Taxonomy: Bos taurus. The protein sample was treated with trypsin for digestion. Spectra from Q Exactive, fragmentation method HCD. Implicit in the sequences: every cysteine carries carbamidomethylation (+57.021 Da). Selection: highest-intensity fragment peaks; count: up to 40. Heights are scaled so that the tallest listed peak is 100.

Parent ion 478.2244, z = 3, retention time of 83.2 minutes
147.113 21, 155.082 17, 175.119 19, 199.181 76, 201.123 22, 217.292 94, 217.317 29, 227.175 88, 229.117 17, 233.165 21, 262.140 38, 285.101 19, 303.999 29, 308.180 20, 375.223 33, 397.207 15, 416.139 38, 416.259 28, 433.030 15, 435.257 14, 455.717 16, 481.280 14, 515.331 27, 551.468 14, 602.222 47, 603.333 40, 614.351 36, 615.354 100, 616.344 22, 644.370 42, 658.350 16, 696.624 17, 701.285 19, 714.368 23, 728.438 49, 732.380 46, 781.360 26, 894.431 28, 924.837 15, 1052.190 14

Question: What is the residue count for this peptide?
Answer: Residues: 11.

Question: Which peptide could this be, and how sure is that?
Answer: M(ox)HMWVEDILDK (0.95)

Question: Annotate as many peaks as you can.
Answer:
602.222  b4+
732.380  y6+
603.333  y5+
416.139  b3+
262.140  y2+
375.223  y3+
714.368  y6-H2O+
147.113  y1+
285.101  b2+
701.285  b5+